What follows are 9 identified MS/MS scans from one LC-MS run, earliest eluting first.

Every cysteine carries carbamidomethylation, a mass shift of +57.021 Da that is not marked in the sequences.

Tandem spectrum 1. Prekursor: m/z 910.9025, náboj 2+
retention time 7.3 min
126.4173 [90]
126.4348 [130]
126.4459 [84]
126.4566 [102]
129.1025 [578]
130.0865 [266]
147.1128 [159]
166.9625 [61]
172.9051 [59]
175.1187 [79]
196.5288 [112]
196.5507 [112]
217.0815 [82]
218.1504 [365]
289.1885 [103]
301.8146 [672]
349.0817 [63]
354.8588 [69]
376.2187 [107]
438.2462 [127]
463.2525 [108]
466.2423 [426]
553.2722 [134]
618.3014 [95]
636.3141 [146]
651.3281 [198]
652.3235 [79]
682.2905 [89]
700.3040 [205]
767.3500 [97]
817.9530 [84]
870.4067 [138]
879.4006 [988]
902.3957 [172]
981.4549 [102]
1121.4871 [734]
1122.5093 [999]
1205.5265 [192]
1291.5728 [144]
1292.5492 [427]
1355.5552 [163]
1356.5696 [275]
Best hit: LGTGHSM(ox)PEEDTSSSAAK
Assignment confidence: 99%
Mods: oxidation on M7
Theoretical neutral mass: 1819.7894 Da
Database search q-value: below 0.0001
Source protein: DOMON domain-containing protein (SMACR_02919, A0A8S9A275)
Position in protein: 97-114
Fragment matches: 129.1025 (y1-H2O), 130.0865 (y1-NH3), 147.1128 (y1), 218.1504 (y2), 289.1885 (y3), 376.2187 (y4), 438.2462 (a5), 463.2525 (y5), 466.2423 (b5), 553.2722 (b6), 636.3141 (b7-CH4SO), 651.3281 (y7), 682.2905 (b7-H2O), 700.3040 (b7), 902.3957 (precursor-NH3^2+), 1121.4871 (y11), 1355.5552 (y13)

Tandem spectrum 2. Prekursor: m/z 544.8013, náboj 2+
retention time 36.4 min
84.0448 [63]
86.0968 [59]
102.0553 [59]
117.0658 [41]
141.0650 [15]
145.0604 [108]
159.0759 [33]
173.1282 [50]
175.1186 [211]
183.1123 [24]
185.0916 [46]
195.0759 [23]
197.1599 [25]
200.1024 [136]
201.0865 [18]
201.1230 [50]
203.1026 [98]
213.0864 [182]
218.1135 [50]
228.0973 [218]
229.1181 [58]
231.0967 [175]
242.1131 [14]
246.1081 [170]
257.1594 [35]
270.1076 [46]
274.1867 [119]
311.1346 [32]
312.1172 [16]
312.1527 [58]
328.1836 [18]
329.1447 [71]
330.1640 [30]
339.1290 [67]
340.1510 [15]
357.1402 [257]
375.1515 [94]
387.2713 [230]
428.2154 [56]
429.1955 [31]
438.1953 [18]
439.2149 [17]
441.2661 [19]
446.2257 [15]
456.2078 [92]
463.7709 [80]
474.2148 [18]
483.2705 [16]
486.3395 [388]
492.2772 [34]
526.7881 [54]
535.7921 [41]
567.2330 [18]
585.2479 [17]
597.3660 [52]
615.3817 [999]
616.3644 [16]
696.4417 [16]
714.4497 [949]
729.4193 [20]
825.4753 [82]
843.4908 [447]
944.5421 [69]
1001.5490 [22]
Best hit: SGTEVEVLVR
Assignment confidence: 99%
Mods: none
Theoretical neutral mass: 1087.5873 Da
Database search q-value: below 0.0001
Source protein: Aminomethyltransferase (SMACR_04291, A0A8S9A1M3)
Position in protein: 435-444
Fragment matches: 84.0448 (imm(E-H2O)), 86.0968 (imm(L/I)), 102.0553 (imm(E)), 117.0658 (a2), 141.0650 (internal GT-H2O), 145.0604 (b2), 159.0759 (internal GT), 175.1186 (y1), 201.1230 (internal EV-CO), 203.1026 (internal TE-CO), 213.0864 (internal TE-H2O), 218.1135 (a3), 228.0973 (b3-H2O), 229.1181 (internal EV), 231.0967 (internal TE), 246.1081 (b3), 257.1594 (y2-NH3), 274.1867 (y2), 312.1527 (internal TEV-H2O), 328.1836 (internal VEV), 330.1640 (internal TEV), 357.1402 (b4-H2O), 375.1515 (b4), 387.2713 (y3), 446.2257 (a5), 456.2078 (b5-H2O), 463.7709 (y8-H2O^2+), 474.2148 (b5), 486.3395 (y4), 492.2772 (y9-H2O^2+), 535.7921 (precursor-H2O^2+), 585.2479 (b6-H2O), 597.3660 (y5-H2O), 615.3817 (y5), 696.4417 (y6-H2O), 714.4497 (y6), 825.4753 (y7-H2O), 843.4908 (y7), 944.5421 (y8)

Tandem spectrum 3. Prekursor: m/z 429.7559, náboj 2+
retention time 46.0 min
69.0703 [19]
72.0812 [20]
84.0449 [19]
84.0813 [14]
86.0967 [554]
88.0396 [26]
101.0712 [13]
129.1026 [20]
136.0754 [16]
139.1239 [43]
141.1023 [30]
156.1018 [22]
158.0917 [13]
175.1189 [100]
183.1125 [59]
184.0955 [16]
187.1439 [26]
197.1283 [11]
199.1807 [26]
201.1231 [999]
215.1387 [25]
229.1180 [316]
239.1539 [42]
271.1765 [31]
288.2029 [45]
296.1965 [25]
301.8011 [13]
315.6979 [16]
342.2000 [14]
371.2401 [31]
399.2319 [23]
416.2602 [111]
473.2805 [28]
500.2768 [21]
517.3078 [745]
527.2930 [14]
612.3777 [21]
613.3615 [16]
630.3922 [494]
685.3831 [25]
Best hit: DLITQLR
Assignment confidence: 99%
Mods: none
Theoretical neutral mass: 857.4971 Da
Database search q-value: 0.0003
Source protein: Sugar phosphate phosphatase (SMACR_08203, A0A8S8ZD29)
Position in protein: 156-162
Fragment matches: 84.0449 (imm(Q-NH3)), 86.0967 (imm(L/I)), 88.0396 (a1), 101.0712 (imm(Q)), 158.0917 (y1-NH3), 175.1189 (y1), 187.1439 (internal IT-CO), 197.1283 (internal IT-H2O), 201.1231 (a2), 215.1387 (internal IT), 229.1180 (b2), 271.1765 (y2-NH3), 288.2029 (y2), 315.6979 (y5^2+), 342.2000 (b3), 399.2319 (y3-NH3), 416.2602 (y3), 500.2768 (y4-NH3), 517.3078 (y4), 612.3777 (y5-H2O), 613.3615 (y5-NH3), 630.3922 (y5)

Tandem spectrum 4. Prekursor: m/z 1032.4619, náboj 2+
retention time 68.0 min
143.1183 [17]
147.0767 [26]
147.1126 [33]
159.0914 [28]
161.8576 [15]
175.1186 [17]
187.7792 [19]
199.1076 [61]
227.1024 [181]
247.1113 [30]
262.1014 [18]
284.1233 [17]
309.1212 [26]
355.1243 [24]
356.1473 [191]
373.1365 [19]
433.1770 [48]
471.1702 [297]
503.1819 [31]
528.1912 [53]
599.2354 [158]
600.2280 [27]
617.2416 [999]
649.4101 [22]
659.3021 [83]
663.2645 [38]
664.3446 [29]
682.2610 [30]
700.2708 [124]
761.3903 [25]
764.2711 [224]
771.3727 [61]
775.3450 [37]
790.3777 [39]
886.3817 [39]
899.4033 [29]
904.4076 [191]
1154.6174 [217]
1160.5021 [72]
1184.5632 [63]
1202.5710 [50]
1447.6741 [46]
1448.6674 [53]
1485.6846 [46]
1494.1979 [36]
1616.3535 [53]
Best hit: GLATEM(ox)GLDPTVVM(ox)PEEDGA
Assignment confidence: 90%
Mods: oxidation on M6 and oxidation on M14
Theoretical neutral mass: 2062.9075 Da
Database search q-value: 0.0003
Source protein: Cytosolic Fe-S cluster assembly factor NBP35 (NBP35, A0A8S8ZC52)
Position in protein: 329-348
Fragment matches: 143.1183 (a2), 147.0767 (y2), 199.1076 (internal PT), 227.1024 (internal PE), 247.1113 (internal VM(ox)), 262.1014 (y3), 373.1365 (y4-H2O), 471.1702 (internal PEED), 503.1819 (internal M(ox)PEE), 528.1912 (internal PEEDG), 599.2354 (y6-H2O), 617.2416 (y6), 700.2708 (y7-CH4SO), 764.2711 (y7), 771.3727 (b8-H2O), 886.3817 (b9-H2O), 904.4076 (b9), 1160.5021 (y11), 1447.6741 (b14), 1448.6674 (b14 isotope)

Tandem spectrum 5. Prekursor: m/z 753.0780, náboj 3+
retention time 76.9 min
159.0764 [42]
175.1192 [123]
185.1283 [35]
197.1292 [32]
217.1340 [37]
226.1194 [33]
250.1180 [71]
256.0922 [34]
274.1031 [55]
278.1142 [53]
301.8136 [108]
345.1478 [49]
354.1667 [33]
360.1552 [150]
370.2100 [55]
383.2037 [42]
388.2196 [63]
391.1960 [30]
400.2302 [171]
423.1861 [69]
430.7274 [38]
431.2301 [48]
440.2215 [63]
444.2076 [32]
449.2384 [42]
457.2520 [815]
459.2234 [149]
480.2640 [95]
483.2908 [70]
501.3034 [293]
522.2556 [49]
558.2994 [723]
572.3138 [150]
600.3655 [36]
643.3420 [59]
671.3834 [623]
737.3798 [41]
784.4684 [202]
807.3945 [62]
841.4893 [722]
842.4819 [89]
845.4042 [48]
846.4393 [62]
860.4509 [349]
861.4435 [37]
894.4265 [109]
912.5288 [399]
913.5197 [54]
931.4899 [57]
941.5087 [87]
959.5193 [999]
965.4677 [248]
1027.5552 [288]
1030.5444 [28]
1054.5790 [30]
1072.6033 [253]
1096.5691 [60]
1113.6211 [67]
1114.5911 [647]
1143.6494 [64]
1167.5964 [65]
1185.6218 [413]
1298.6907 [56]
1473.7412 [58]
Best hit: TGTKIPFDVIASDAGLLTGPQR
Assignment confidence: 99%
Mods: none
Theoretical neutral mass: 2256.2114 Da
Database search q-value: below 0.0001
Source protein: Bilirubin oxidase (SMACR_07604, A0A8S9A408)
Position in protein: 269-290
Fragment matches: 159.0764 (b2), 175.1192 (y1), 185.1283 (internal IA), 226.1194 (internal PQ), 256.0922 (internal ASD-H2O), 274.1031 (internal ASD), 360.1552 (internal PFD), 370.2100 (b4-H2O), 383.2037 (y3-NH3), 388.2196 (b4), 400.2302 (y3), 430.7274 (b8^2+), 440.2215 (y4-NH3), 457.2520 (y4), 459.2234 (internal PFDV), 480.2640 (b9^2+), 483.2908 (b5-H2O), 501.3034 (b5), 558.2994 (y5), 643.3420 (internal PFDVIA), 671.3834 (y6), 737.3798 (b15^2+), 784.4684 (y7), 841.4893 (y8), 860.4509 (b8), 912.5288 (y9), 941.5087 (b9-H2O), 959.5193 (b9), 1027.5552 (y10), 1072.6033 (b10), 1096.5691 (y11-H2O), 1114.5911 (y11), 1143.6494 (b11), 1185.6218 (y12)

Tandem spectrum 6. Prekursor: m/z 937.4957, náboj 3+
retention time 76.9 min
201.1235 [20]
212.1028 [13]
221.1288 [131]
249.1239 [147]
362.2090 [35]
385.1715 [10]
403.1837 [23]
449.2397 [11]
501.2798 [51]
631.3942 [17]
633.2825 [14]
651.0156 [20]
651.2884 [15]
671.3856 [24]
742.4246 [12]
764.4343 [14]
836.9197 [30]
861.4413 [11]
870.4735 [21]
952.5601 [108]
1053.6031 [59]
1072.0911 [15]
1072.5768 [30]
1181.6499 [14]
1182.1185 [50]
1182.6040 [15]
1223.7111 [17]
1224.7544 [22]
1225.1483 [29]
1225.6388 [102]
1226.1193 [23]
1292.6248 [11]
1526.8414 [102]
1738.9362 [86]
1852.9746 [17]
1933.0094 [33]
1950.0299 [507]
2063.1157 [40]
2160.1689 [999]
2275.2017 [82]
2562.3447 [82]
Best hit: TFLSSDPLPNPDQLANNQARPFVLR
Assignment confidence: 90%
Mods: none
Theoretical neutral mass: 2809.4511 Da
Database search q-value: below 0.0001
Source protein: Methyltransferase type 11 domain-containing protein (SMACR_08237, A0A8S8ZM87)
Position in protein: 350-374
Fragment matches: 212.1028 (internal PN), 221.1288 (a2), 249.1239 (b2), 362.2090 (b3), 403.1837 (internal LSSD), 449.2397 (b4), 631.3942 (y5), 633.2825 (b6-H2O), 861.4413 (b8), 1526.8414 (y13), 1738.9362 (y15), 1852.9746 (y16), 1933.0094 (y17-NH3), 1950.0299 (y17), 2063.1157 (y18), 2160.1689 (y19), 2275.2017 (y20), 2562.3447 (y23)
Likely co-fragmented peptide: SLDTSM(ox)GLTPLAGLPGATR/2 at m/z 937.49, with 201.1235 (b2), 501.2798 (y5), 671.3856 (y7), 742.4246 (y8), 952.5601 (y10), 1053.6031 (y11), 1223.7111 (y13)

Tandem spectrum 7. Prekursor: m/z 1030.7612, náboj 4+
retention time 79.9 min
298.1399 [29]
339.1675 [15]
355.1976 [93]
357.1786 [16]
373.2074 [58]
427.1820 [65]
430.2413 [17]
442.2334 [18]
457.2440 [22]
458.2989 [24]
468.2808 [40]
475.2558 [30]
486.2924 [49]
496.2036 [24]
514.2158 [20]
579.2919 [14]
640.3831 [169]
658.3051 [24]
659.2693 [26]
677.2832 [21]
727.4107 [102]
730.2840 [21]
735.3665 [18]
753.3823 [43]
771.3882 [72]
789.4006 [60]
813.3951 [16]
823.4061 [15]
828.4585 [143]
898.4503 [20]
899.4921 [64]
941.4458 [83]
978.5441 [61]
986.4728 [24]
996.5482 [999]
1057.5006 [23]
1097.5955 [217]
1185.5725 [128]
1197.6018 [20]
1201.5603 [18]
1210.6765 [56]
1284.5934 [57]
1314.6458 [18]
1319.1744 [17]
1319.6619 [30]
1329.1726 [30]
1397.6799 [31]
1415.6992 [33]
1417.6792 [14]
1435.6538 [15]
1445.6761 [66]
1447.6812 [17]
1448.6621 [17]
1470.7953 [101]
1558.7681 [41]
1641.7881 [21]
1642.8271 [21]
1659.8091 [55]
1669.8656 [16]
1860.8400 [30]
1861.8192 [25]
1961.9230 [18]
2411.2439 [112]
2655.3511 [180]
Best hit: TASLISSEPEAESYPFPSTGVHYAQPYLTPATSPLSAPR
Assignment confidence: 90%
Mods: none
Theoretical neutral mass: 4119.0113 Da
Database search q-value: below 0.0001
Source protein: Glycerophosphodiester phosphodiesterase GDE1 (SMACR_02434, A0A8S8ZNP5)
Position in protein: 296-334
Fragment matches: 298.1399 (internal PEA), 355.1976 (b4-H2O), 357.1786 (internal PATS), 373.2074 (b4), 427.1820 (internal EPEA), 430.2413 (y4), 442.2334 (internal PSTGV), 458.2989 (a5), 468.2808 (b5-H2O), 475.2558 (internal PYLT), 486.2924 (b5), 514.2158 (internal PEAES), 579.2919 (internal PSTGVH), 640.3831 (y6), 727.4107 (y7), 771.3882 (b8-H2O), 789.4006 (b8), 828.4585 (y8), 899.4921 (y9), 978.5441 (y10-H2O), 996.5482 (y10), 1097.5955 (y11), 1197.6018 (y23-NH3^2+), 1210.6765 (y12), 1284.5934 (b13-H2O), 1319.1744 (y25-H2O^2+), 1319.6619 (y25-NH3^2+), 1470.7953 (y14), 2411.2439 (y23), 2655.3511 (y25)

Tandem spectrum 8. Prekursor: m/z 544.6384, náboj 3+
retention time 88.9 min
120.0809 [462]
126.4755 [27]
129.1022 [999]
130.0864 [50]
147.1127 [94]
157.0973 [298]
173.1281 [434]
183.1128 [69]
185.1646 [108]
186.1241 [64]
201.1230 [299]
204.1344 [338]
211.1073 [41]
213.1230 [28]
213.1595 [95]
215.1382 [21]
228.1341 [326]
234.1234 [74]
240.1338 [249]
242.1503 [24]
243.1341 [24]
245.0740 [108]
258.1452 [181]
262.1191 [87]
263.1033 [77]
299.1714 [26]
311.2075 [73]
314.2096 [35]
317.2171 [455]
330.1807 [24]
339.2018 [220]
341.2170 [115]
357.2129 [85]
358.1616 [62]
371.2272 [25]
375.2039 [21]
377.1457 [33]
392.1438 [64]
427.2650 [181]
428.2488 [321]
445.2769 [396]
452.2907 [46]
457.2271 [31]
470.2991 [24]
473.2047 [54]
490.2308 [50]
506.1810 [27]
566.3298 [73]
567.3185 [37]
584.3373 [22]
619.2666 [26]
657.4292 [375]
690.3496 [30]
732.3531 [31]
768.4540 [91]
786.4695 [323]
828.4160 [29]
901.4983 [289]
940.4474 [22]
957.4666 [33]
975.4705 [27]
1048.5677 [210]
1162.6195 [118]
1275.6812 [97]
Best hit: GVTVLNFDELVQLGK
Assignment confidence: 99%
Mods: none
Theoretical neutral mass: 1630.8930 Da
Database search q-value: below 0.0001
Source protein: AMP-dependent synthetase/ligase domain-containing protein (SMACR_01764, A0A8S9A0U6)
Position in protein: 243-257
Fragment matches: 120.0809 (imm(F)), 129.1022 (a2), 130.0864 (y1-NH3), 147.1127 (y1), 157.0973 (b2), 173.1281 (internal VT-CO), 183.1128 (internal VT-H2O), 185.1646 (internal VL-CO), 186.1241 (y2-H2O), 201.1230 (internal VT), 204.1344 (y2), 213.1595 (internal VL), 215.1382 (internal EL-CO), 228.1341 (internal LN), 234.1234 (internal NF-CO), 240.1338 (b3-H2O), 242.1503 (internal QL), 243.1341 (internal EL), 258.1452 (b3), 262.1191 (internal NF), 263.1033 (internal FD), 299.1714 (internal QLG), 314.2096 (internal TVL), 317.2171 (y3), 339.2018 (b4-H2O), 341.2170 (internal LVQ), 357.2129 (b4), 358.1616 (internal DEL), 375.2039 (internal LNF), 377.1457 (internal NFD), 392.1438 (internal FDE), 427.2650 (y4-H2O), 428.2488 (y4-NH3), 445.2769 (y4), 452.2907 (b5-H2O), 457.2271 (internal DELV), 470.2991 (b5), 490.2308 (internal LNFD), 566.3298 (b6-H2O), 567.3185 (b6-NH3), 584.3373 (b6), 657.4292 (y6), 768.4540 (y7-H2O), 786.4695 (y7), 828.4160 (b8-H2O), 901.4983 (y8), 957.4666 (b9-H2O), 975.4705 (b9), 1048.5677 (y9), 1162.6195 (y10), 1275.6812 (y11)

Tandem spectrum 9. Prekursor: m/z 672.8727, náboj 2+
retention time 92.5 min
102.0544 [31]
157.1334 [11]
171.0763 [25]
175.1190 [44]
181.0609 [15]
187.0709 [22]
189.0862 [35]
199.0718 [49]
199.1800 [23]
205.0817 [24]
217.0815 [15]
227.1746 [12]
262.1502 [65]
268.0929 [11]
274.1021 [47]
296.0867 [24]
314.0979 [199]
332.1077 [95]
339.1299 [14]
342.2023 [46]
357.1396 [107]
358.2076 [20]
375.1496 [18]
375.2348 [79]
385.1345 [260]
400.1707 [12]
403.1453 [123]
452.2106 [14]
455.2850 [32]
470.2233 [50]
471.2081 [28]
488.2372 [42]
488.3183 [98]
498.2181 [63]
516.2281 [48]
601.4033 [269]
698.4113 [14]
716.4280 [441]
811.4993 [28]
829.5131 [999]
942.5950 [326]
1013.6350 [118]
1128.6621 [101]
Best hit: ESDAIIDLLLSR
Assignment confidence: 99%
Mods: none
Theoretical neutral mass: 1343.7296 Da
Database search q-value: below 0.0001
Source protein: Uncharacterized protein (SMACR_00483, A0A8S8ZWY2)
Position in protein: 84-95
Fragment matches: 102.0544 (a1), 175.1190 (y1), 187.0709 (internal DA), 189.0862 (a2), 199.0718 (b2-H2O), 199.1800 (internal II-CO), 217.0815 (b2), 227.1746 (internal II), 262.1502 (y2), 274.1021 (internal SDA), 314.0979 (b3-H2O), 332.1077 (b3), 342.2023 (internal IID), 358.2076 (y3-NH3), 375.1496 (a4), 375.2348 (y3), 385.1345 (b4-H2O), 403.1453 (b4), 455.2850 (internal IIDL), 488.2372 (a5), 488.3183 (y4), 498.2181 (b5-H2O), 516.2281 (b5), 601.4033 (y5), 698.4113 (y6-H2O), 716.4280 (y6), 811.4993 (y7-H2O), 829.5131 (y7), 942.5950 (y8), 1013.6350 (y9), 1128.6621 (y10)

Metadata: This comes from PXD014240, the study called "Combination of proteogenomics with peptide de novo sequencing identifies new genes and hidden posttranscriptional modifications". The sample material stems from Sordaria macrospora. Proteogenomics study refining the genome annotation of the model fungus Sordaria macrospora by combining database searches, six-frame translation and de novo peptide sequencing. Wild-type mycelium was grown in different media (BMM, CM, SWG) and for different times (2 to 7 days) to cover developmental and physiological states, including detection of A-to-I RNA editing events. Experimental condition: strain: R19027 (wild type); genotype: wild type; genome: PRJNA391581; material: mycelium; time: 7 days; medium: BMM liquid medium; method: trypsin digestion, pH 8. Cleavage enzyme: trypsin.